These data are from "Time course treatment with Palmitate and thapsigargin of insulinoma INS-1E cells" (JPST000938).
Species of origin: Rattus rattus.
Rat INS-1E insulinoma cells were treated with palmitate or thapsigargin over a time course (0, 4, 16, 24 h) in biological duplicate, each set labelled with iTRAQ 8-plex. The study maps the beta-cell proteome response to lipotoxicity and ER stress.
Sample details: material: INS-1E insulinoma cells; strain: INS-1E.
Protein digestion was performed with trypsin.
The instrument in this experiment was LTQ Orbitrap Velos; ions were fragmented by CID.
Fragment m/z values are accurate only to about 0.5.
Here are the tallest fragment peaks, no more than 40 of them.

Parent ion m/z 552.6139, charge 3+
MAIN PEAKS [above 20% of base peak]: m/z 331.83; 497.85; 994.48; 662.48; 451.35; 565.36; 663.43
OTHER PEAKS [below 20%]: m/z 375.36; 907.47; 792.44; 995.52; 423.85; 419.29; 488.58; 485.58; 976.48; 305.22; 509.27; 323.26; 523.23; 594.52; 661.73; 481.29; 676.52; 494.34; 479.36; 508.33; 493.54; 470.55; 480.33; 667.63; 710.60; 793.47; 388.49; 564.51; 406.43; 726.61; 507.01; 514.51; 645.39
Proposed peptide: (itraq8)-NEDEDSPNK(itraq8)
Posterior probability: 0.99
PTMs: an iTRAQ 8-plex tag on the N-terminus and an iTRAQ 8-plex tag on K9
Chemical formula: C54[13C]14H110N18[15N]2O27
Matched intensity: 62%
Bonds covered: 6 of 8
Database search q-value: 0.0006
Order not shown by the fragments: E2-E4
Assignments: y1 = 451.35; y2 = 565.36; y3 = 662.48; y3++ = 331.83; y4++ = 375.36; b1 = 419.29; b4 = 792.44; b5 = 907.47; b6 = 994.48; y5-H2O++ = 423.85; b6-H2O = 976.48; y6-H2O++ or b6-H2O++ = 488.58; b4 13C = 793.47; b6 13C = 995.52